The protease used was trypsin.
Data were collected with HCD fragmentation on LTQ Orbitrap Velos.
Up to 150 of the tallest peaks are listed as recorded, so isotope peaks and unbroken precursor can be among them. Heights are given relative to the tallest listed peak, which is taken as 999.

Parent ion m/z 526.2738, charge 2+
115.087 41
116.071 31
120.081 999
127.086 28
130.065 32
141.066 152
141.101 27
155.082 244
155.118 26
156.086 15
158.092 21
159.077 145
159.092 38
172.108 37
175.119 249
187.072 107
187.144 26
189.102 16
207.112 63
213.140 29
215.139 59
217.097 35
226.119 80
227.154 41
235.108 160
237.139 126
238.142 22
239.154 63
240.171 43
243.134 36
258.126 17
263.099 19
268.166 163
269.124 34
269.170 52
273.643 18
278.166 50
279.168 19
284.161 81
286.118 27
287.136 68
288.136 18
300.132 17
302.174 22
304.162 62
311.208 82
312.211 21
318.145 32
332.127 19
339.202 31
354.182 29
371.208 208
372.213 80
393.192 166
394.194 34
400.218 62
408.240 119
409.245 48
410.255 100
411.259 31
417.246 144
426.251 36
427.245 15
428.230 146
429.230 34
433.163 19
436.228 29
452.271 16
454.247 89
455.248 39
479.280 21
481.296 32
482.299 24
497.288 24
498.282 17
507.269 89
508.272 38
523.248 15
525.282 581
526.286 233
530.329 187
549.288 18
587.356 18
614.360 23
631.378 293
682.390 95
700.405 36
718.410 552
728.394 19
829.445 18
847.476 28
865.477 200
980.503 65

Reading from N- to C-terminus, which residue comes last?
R = arginine.

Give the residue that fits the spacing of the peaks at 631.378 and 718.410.
The two peaks differ by 87.032; this matches serine (S), residue mass 87.032.

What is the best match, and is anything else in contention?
{"ADFSTLLER": 0.99}

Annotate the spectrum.
175.119 y1
304.162 y2
417.246 y3
530.329 y4
631.378 y5
718.410 y6
865.477 y7
980.503 y8
187.072 b2
158.092 y1-17
287.136 y2-17
400.218 y3-17
700.405 y6-18
847.476 y7-18
159.077 a2
187.144 int. TL-28
207.112 int. FS-28
215.139 int. TL
217.097 int. FS-18
235.108 int. FS
243.134 int. LE
284.161 int. STL-18
302.174 int. STL
120.081 imm. F

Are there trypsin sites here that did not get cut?
No missed sites.

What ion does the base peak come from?
The annotation at m/z 120.081 is imm. F, which stands for the immonium ion of phenylalanine.